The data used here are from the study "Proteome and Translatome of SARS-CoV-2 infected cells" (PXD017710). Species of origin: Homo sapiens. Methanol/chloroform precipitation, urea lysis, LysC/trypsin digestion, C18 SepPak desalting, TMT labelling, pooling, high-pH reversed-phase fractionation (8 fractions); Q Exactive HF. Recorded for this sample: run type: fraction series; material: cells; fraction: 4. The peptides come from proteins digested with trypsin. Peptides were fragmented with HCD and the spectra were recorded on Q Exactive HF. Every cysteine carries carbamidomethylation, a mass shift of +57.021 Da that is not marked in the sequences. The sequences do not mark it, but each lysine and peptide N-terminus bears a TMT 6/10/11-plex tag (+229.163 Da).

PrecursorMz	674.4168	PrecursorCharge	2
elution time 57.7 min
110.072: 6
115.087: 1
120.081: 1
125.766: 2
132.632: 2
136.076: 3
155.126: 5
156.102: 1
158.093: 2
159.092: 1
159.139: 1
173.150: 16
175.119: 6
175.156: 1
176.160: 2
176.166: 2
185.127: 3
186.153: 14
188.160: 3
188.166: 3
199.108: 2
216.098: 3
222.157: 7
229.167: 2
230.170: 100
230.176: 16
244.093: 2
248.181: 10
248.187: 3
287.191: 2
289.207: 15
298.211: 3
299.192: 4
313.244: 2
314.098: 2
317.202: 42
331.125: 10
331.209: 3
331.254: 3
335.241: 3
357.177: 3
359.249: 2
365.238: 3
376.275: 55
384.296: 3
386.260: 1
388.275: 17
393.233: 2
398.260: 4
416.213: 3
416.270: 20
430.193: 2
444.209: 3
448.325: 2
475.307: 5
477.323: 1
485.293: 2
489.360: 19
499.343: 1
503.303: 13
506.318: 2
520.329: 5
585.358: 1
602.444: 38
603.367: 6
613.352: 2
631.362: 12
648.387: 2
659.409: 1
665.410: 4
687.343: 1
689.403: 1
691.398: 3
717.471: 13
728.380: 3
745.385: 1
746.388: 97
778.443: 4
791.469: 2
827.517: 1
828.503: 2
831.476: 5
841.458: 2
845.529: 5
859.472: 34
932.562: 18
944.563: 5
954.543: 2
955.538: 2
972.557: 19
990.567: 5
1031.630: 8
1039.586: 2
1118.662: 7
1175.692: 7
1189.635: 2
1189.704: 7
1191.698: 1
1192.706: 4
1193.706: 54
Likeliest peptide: SVSQDLIK - high, 99%
Formula: C54[13C]8H108N12[15N]2O18
Precursor error: +1.1 ppm
Backbone bonds with an ion: 7 of 7
Protein: LIM and calponin homology domains-containing protein 1 (LIMCH1, Q9UPQ0)
Location: 377-384
Neutral mass: 1346.819 Da
Order not fixed by the main ion series: none
Fragment ions: 216.10 internal-SQ, 230.17 tag ion, 244.09 internal-QD, 289.21 a1+, 317.20 b1+, 331.13 internal-SQD, 357.18 internal-QDL, 359.25 y1-NH3+, 376.28 y1+, 388.28 a2+, 398.26 b2-H2O+, 416.27 b2+, 430.19 internal-VSQD, 444.21 internal-SQDL, 475.31 a3+, 485.29 b3-H2O+, 489.36 y2+, 503.30 b3+, 602.44 y3+, 603.37 a4+, 613.35 b4-H2O+, 631.36 b4+, 665.41 parent-H2O++, 717.47 y4+, 728.38 b5-H2O+, 746.39 b5+, 827.52 y5-H2O+, 828.50 y5-NH3+, 831.48 a6+, 841.46 b6-H2O+, 845.53 y5+, 859.47 b6+, 932.56 y6+, 944.56 a7+, 954.54 b7-H2O+, 955.54 b7-NH3+, 972.56 b7+, 1031.63 y7+